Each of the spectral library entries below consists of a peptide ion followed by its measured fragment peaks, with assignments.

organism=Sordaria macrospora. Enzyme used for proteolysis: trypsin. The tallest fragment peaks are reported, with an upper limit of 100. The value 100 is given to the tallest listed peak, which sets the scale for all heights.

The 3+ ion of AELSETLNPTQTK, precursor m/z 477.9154
101.07=3% (immonium Q)
102.06=15% (immonium E)
120.08=7%
126.48=2%
126.49=1%
129.10=8% (y1-H2O)
130.09=2% (y1-NH3)
136.08=8%
143.12=2%
147.11=5% (y1)
155.08=10%
157.13=4%
171.11=2% (internal PT-CO)
173.09=40% (a2)
173.13=4% (internal LS-CO)
181.10=2% (internal PT-H2O)
183.11=4% (internal LS-H2O)
184.11=1% (internal NP-CO)
185.09=2%
185.13=2%
187.14=5% (internal TL-CO)
189.09=2% (internal SE-CO)
195.08=2%
197.13=2% (internal TL-H2O)
199.07=2% (internal SE-H2O)
199.11=2% (internal PT)
201.09=38% (b2)
201.12=8% (internal LS)
212.10=5% (internal NP)
213.09=5% (internal ET-H2O)
215.14=7% (internal TL)
217.08=8% (internal SE)
228.13=6% (internal LN)
230.11=4% (internal TQ)
231.10=2% (internal ET)
243.13=2% (internal EL)
248.16=8% (y2)
255.15=1%
282.11=2%
284.12=2%
287.66=18% (y5++)
298.14=1%
300.12=12% (internal SET-H2O)
306.65=2%
309.15=10% (internal PTQ-H2O)
312.15=7%
314.17=10% (b3)
318.13=10% (internal SET)
326.17=1%
327.16=9% (internal PTQ)
327.66=12%
358.21=8% (y3-H2O)
359.19=9% (y3-NH3)
368.19=1%
371.16=2%
376.22=8% (y3)
383.19=2% (b4-H2O)
386.19=1%
395.19=4%
397.21=5%
399.15=2%
401.20=2% (b4)
410.20=2%
413.20=9%
428.21=7% (internal PTQT)
431.21=2%
441.20=3%
446.22=2%
459.26=5% (y4-H2O)
469.24=1%
484.24=4%
487.25=8%
497.32=2%
500.19=2%
512.23=1% (b5-H2O)
518.21=2%
524.23=2%
530.24=2% (b5)
542.25=3%
544.49=1%
546.32=2%
556.31=16% (y5-H2O)
557.30=1%
574.32=100% (y5)
595.27=6%
596.39=4%
613.28=11% (b6-H2O)
631.29=5% (b6)
634.33=2%
670.35=5% (y6-H2O)
671.33=2% (y6-NH3)
672.33=8% (y12-NH3++)
688.36=29% (y6)
689.35=6%
699.33=5%
801.44=3% (y7)
902.49=5% (y8)
1018.55=2%
1031.53=3% (y9)
1118.57=2% (y10)
P(correct): 99%

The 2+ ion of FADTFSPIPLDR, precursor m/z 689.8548
102.06=1%
110.07=1%
120.08=63% (immonium F)
127.09=5%
129.10=7%
130.07=3%
136.08=3%
171.11=3%
175.12=30% (y1)
176.11=1%
183.15=4% (internal PI-CO)
185.09=1% (internal SP)
187.09=1%
189.09=4% (internal DT-CO)
191.12=31% (a2)
198.62=1%
199.07=1% (internal DT-H2O)
207.11=1% (internal FS-CO)
211.14=4% (internal PI)
217.08=10% (internal DT)
219.11=24% (b2)
221.13=7% (internal TF-CO)
231.11=1% (internal TF-H2O)
235.11=5% (internal FS)
240.13=3%
249.12=5% (internal TF)
258.13=1%
258.16=3%
270.11=5% (internal ADT-H2O)
280.17=1% (internal SPI-H2O)
282.14=2%
286.15=10%
288.12=5% (internal ADT)
290.15=1% (y2)
293.17=2%
295.14=2%
298.18=1% (internal SPI)
317.17=4%
318.15=4% (internal TFS-H2O)
321.16=3%
326.17=2% (internal PLD)
334.14=21% (b3)
336.15=3% (internal TFS)
346.14=7% (internal DTF-H2O)
357.19=8%
361.18=6%
364.15=2% (internal DTF)
372.16=1%
389.18=5%
390.17=4%
407.19=3% (a4)
417.18=13% (b4-H2O)
421.17=1%
433.17=3%
435.19=12% (b4)
440.25=3%
459.19=3%
474.27=3%
483.26=13% (y4-NH3)
486.19=1%
500.28=49% (y4)
504.21=4%
519.23=3%
522.22=1%
533.29=3%
536.25=4%
537.24=1%
554.26=3% (a5)
564.25=3% (b5-H2O)
582.26=3% (b5)
613.37=4% (y5)
651.27=3% (b6-H2O)
660.35=4%
669.29=2% (b6)
693.39=1% (y6-NH3)
710.42=95% (y6)
748.33=1% (b7-H2O)
767.44=2%
779.45=1% (y7-H2O)
780.42=1% (y7-NH3)
789.39=3%
797.45=100% (y7)
798.47=1%
926.50=1%
944.52=43% (y8)
949.41=4%
1027.55=1% (y9-H2O)
1045.57=23% (y9)
1077.47=2%
1142.57=5% (y10-H2O)
1160.59=26% (y10)
1161.57=1%
1231.61=6%
1269.29=1%
1332.62=1%
P(correct): 99%